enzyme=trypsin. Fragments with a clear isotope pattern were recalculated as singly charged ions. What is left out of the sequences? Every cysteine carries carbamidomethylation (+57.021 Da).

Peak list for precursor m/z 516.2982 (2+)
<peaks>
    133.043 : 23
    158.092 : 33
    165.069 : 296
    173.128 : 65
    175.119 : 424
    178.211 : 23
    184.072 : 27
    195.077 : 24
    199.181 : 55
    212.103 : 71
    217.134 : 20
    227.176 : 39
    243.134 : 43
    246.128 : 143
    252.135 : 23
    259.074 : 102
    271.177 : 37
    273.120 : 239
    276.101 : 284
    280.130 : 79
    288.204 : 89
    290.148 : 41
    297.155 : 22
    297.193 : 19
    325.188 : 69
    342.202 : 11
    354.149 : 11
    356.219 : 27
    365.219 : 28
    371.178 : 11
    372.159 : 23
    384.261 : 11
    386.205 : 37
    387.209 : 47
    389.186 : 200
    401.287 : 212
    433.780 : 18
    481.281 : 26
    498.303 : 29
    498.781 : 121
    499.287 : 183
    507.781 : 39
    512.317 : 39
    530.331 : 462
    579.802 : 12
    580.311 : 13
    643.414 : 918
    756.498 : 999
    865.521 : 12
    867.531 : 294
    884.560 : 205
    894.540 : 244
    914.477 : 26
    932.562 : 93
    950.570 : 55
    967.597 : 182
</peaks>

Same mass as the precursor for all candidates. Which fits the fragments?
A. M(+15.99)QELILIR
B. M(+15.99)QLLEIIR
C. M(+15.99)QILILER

Candidate B.

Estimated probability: 0.99
Marked peaks: 175.119 = y1; 288.204 = y2; 401.287 = y3; 530.331 = y4; 643.414 = y5; 756.498 = y6; 884.560 = y7; 276.101 = b2; 389.186 = b3; 158.092 = y1-NH3; 271.177 = y2-NH3; 384.261 = y3-NH3; 512.317 = y4-H2O; 867.531 = y7-NH3; 433.780 = y7-H2O^2; 212.103 = b2-CH4SO; 259.074 = b2-NH3; 325.188 = b3-CH4SO; 371.178 = b3-H2O; 372.159 = b3-NH3; 199.181 = int. LL-CO; 227.176 = int. LL; 243.134 = int. LE; 356.219 = int. LLE